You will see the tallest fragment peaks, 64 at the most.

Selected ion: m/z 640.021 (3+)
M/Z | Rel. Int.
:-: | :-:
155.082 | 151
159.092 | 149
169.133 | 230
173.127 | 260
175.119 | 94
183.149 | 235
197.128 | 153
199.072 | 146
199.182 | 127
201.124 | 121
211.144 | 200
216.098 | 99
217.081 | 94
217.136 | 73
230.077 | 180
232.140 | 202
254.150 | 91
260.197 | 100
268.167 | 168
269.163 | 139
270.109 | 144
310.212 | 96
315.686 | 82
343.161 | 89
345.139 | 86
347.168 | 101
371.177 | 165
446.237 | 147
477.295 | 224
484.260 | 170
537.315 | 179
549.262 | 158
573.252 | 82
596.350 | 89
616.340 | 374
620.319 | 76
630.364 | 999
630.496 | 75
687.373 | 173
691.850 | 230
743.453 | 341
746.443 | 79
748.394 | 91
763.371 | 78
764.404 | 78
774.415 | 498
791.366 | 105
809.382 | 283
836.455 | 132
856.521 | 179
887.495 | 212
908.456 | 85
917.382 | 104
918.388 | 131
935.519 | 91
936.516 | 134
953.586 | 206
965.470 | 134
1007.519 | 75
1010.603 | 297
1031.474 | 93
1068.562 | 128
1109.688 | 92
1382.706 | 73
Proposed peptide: GDKFTPYVGPIIPC[+57.0215]ILK
Reliability: almost certain
Mods: carbamidomethylation on C14; Chemical formula: C91H144N20O23S; Theoretical neutral mass: 1917.0434 Da; Explained intensity: 38%; Backbone bonds with an ion: 8 of 16; Neutral mass: 1917.041 Da; Termini: one end was not made by the enzyme; Stretches of unproven order: G1-T5, P6-Y7, P13-I15, L16-K17
Fragment ions: y5 (630.36); y6 (743.45); y9 (1010.60); b7 (809.38); y8++ (477.30); y8 (953.59); y7 (856.52); internal-IIPC[+57.0215] (484.26); internal-GPI (268.17); internal-IPC[+57.0215] (371.18); b5 (549.26); b9 (965.47); b7-H2O (791.37); y2 (260.20); b4-NH3++ (216.10); y10 (1109.69); internal-VGP (254.15); b8 (908.46); y5++ (315.69)

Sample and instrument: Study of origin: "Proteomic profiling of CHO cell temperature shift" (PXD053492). Sample origin: Cricetulus griseus. Experimental condition: strain: CHO-K1 (monoclonal antibody producing); material: cells; medium: SFM-II; treatment: 37 °C (no shift). Protease used: trypsin. The instrument in this experiment was Orbitrap Eclipse; ions were fragmented by HCD.